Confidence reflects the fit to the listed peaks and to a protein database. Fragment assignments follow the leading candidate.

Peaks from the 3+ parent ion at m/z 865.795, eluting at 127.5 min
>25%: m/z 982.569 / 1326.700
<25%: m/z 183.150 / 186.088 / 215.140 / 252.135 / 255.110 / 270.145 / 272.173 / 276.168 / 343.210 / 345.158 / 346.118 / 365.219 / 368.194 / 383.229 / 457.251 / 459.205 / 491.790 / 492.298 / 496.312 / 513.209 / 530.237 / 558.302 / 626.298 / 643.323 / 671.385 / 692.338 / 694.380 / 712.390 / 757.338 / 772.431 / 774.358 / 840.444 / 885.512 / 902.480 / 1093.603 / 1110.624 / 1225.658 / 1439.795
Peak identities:
mz,ion
272.173,y2 +PR
343.210,y3 +A
457.251,y4 +N
558.302,y5 +T
671.385,y6 +L
772.431,y7 +T
885.512,y8 +L
982.569,y9 +P
491.790,y9^2
1110.624,y10 +Q
1225.658,y11 +D
1326.700,y12 +T
1439.795,y13 +L
186.088,b2 +NA
346.118,b3 +C[Carbamidomethyl]
459.205,b4 +L
530.237,b5 +A
643.323,b6 +L
774.358,b7 +M
1093.603,y10-NH3
513.209,b5-NH3
626.298,b6-NH3
757.338,b7-NH3
215.140,int(TL)
252.135,int(PAT-H2O)
270.145,int(PAT)
345.158,int(AC[Carbamidomethyl]L)
383.229,int(PATL)
496.312,int(PATLL)
Possible sequences:
1. NAC[Carbamidomethyl]LALMPATLLTDQPLTLTNAPR, 99%
Modified residues: carbamidomethylation on C3
Monoisotopic mass: 2594.3560 Da
Bond coverage: 18 of 23
Protein: UDP-N-acetylglucosamine 1-carboxyvinyltransferase (murA, A1B3F9)
Location: 23-46
Species: Paracoccus denitrificans
Neutral mass: 2594.363 Da
Order not shown by the fragments: N1-A2, P8-L11, P23-R24

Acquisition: The sample analysed here came from Paracoccus denitrificans PD1222. Conditions of this sample: strain: PD1222; material: cells; time: mid-exponential phase; extract: SDS lysate, tryptic peptides (SP3). The proteins underwent trypsin digestion. MS instrument: Q Exactive.